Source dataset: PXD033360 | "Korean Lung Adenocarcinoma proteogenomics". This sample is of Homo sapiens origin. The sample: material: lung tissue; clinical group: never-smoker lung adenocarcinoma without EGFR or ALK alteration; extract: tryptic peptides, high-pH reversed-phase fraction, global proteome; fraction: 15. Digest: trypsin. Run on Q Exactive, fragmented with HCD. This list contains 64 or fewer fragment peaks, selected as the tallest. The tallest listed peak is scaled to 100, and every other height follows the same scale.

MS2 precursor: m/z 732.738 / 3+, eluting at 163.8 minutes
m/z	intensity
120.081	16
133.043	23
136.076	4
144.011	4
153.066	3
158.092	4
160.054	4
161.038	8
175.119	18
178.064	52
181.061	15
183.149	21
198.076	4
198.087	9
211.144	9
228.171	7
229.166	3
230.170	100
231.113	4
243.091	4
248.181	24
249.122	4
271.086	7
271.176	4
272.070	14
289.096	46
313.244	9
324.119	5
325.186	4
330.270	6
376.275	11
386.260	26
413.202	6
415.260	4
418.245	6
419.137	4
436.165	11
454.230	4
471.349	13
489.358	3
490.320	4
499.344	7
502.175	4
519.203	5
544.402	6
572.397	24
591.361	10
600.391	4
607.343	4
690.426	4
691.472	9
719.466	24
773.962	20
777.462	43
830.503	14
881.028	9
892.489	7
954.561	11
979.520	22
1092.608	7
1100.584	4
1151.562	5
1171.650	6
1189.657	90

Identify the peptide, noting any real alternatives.
* C(cam)QFTLK(tmt)PISDSVGVFLR [99%]

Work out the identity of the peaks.
120.081 F immonium, 133.043 a1, 158.092 y1-17, 175.119 y1, 183.149 PI-28 internal, 211.144 PI internal, 230.170 whole tag, 231.113 FT-18 internal, 249.122 FT internal, 271.086 b2-18, 271.176 y2-17, 272.070 b2-17, 289.096 b2, 413.202 PISD internal, 418.245 y3-17, 419.137 b3-17, 436.165 b3, 471.349 LK(tmt) internal, 519.203 b4-18, 572.397 TLK(tmt) internal, 591.361 y5, 690.426 y6, 719.466 FTLK(tmt) internal, 773.962 y12^2, 777.462 y7, 830.503 y13^2, 881.028 y14^2, 892.489 y8, 954.561 y15^2, 979.520 y9, 1092.608 y10, 1171.650 y11-18, 1189.657 y11

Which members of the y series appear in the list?
y1, y5, y6, y7, y8, y9, y10, y11, y12, y13, y14 and y15.

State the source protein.
Calcium uniporter protein, mitochondrial (MCU, Q8NE86), residues 97 to 113.

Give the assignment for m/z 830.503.
The peak at m/z 830.503 is the ion y13^2, which here means the last 13 residues (LKPISDSVGVFLR), charge 2+.

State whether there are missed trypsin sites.
The peptide contains none.